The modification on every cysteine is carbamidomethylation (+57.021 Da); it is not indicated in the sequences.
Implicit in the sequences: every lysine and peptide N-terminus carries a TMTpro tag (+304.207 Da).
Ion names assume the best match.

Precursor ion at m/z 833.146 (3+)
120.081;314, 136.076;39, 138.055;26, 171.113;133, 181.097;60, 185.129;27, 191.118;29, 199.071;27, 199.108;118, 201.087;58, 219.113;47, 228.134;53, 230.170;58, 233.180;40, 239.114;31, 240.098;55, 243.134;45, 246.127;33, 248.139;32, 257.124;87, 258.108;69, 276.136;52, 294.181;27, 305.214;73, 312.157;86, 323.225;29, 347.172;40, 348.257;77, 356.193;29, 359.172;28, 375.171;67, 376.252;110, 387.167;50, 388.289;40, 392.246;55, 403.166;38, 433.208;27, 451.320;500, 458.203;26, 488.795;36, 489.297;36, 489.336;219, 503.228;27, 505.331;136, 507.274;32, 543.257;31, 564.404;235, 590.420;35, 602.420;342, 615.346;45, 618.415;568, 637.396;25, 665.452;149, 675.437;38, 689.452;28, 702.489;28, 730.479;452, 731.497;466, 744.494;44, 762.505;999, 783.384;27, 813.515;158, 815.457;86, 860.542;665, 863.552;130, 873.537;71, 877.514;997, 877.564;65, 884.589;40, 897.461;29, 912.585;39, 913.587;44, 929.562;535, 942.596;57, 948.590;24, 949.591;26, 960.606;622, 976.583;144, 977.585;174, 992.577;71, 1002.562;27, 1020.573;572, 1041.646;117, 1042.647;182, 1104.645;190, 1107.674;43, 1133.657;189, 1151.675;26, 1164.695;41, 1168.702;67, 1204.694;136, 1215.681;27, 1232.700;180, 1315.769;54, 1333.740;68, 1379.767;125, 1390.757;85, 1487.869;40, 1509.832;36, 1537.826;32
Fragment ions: 451.320 y1 +K, 564.404 y2 +I, 665.452 y3 +T, 762.505 y4 +P, 863.552 y5 +T, 960.606 y6 +P, 1107.674 y7 +F, 1164.695 y8 +G, 392.246 b1 +S, 505.331 b2 +L, 618.415 b3 +I, 731.497 b4 +L, 860.542 b5 +E, 1020.573 b6 +C, 1133.657 b7 +I, 1204.694 b8 +A, 1333.740 b9 +E, 1390.757 b10 +G, 1537.826 b11 +F, 744.494 y4-H2O, 942.596 y6-H2O, 1002.562 b6-H2O, 590.420 a3, 992.577 a6, 1509.832 a11, 171.113 internal PT-CO, 181.097 internal PT-H2O, 185.129 internal IA, 199.108 internal PT, 201.087 internal AE, 240.098 internal AEG-H2O, 243.134 internal LE, 258.108 internal AEG, 403.166 internal LEC, 120.081 F immonium, 305.214 tag ion
Best candidate: SLILECIAEGFPTPTIK
Certainty: 99%
Modifications: only the fixed ones | Monoisotopic mass: 2496.4159 Da | Bond coverage: 16 of 16 | Neutral mass: 2496.416 Da | Peptide ends: one end was not made by the enzyme

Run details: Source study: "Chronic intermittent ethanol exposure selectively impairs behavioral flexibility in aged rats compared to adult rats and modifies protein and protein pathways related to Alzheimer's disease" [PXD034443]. The biological source of the sample is Rattus norvegicus. The sample: material: hippocampus; time: aged (70 weeks old at start); tmt mix: ethanol gavage and water gavage rats; fraction: 15. Cleavage enzyme: trypsin. Spectrometer: Q Exactive HF.